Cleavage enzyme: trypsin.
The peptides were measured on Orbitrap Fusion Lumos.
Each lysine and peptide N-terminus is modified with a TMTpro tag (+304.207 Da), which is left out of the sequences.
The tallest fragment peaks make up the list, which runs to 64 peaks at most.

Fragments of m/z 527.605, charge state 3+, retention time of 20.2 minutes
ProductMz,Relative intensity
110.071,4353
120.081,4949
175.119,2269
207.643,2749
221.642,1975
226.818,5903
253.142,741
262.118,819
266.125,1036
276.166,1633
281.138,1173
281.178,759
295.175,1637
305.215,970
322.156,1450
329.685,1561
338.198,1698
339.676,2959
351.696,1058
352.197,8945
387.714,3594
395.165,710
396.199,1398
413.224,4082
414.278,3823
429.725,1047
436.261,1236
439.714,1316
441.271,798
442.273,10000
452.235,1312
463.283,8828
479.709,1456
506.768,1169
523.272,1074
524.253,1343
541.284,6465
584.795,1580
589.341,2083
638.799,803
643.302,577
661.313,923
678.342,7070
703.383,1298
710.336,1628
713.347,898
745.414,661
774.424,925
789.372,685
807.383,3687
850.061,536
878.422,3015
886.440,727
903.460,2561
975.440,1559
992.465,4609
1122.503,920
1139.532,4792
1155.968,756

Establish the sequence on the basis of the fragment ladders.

The uncharged mass of the precursor at m/z 527.605 (3+) is 1579.793 Da.

Start at 19.018 (water plus a proton) and follow the y series from the C-terminus:
y1 175.119: +156.101 = R
y2 276.166: +101.047 = T
y3 413.224: +137.058 = H
y4 541.284: +128.060 = Q
y5 678.342: +137.058 = H
y6 807.383: +129.041 = E
y7 878.422: +71.039 = A
y8 992.465: +114.043 = N
y9 1139.532: +147.067 = F
Intact peptide (MH+) less the final y ion: 441.27 = H with the terminal +304.21

b series read N-terminus first; origin at a proton (1.007):
b1 442.273: +441.266 = H with the terminal +304.21
b2 589.341: +147.068 = F
b3 703.383: +114.042 = N
b4 774.424: +71.041 = A
b5 903.460: +129.036 = E

Peptide match HFNAEHQHTR; calc. mass 1579.793 Da.

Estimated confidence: secure
Annotation:
ion	m/z
y1	175.119
y2	276.166
y3	413.224
y4	541.284
y5	678.342
y5(2+)	339.676
y6	807.383
y7	878.422
y7(2+)	439.714
y8	992.465
y9	1139.532
b1	442.273
b1(2+)	221.642
b2	589.341
b2(2+)	295.175
b3	703.383
b3(2+)	352.197
b4	774.424
b4(2+)	387.714
b5	903.460
b5(2+)	452.235
b7(2+)	584.795
y3-NH3	396.199
y4-H2O	523.272
y4-NH3	524.253
y5-NH3	661.313
y6-H2O	789.372
y8-NH3	975.440
y9-NH3	1122.503
b5-NH3	886.440
a1	414.278
internal FN	262.118
internal HQ	266.125
internal EHQ	395.165
imm H	110.071
imm F	120.081
whole tag	305.215